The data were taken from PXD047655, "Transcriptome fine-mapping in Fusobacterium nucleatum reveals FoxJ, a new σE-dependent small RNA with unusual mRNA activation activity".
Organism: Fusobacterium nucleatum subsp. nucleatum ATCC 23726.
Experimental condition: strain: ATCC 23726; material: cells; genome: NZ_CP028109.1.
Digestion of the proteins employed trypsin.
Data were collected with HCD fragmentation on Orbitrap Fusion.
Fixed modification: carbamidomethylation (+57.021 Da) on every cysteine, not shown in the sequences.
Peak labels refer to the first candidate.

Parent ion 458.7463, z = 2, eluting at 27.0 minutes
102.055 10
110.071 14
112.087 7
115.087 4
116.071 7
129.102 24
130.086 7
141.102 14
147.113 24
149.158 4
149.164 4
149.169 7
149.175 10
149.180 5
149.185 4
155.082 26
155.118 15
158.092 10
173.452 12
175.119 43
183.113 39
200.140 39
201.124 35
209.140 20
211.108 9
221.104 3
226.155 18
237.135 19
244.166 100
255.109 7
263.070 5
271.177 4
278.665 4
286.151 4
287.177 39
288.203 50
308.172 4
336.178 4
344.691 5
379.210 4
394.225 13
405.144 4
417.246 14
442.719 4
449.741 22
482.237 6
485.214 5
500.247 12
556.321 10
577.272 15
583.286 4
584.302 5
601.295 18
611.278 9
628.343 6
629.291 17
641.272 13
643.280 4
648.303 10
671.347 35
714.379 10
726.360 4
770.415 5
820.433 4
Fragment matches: 102.06 is a1; 112.09 is R-NH3 immonium; 158.09 is y1-NH3; 175.12 is y1; 201.12 is a2; 211.11 is b2-H2O; 271.18 is y2-NH3; 278.67 is y4-NH3++; 287.18 is y4++; 288.20 is y2; 336.18 is y5-NH3++; 344.69 is y5++; 394.23 is y6++; 417.25 is y3; 449.74 is parent-H2O++; 482.24 is b4-H2O; 500.25 is b4; 556.32 is y4-NH3; 601.30 is a5; 611.28 is b5-H2O; 629.29 is b5; 671.35 is y5-NH3; 770.42 is y6-NH3
Best match: EVDREIR
Certainty: 0.99
Modified residues: none; Formula: C37H65N13O14; Theoretical neutral mass: 915.4774 Da; Precursor error: +0.7 ppm; Matched intensity: 42%; Backbone bonds with an ion: 6 of 6; Protein's organism: Fusobacterium nucleatum; Observed mass: 915.478 Da; Residues the ladder does not order: none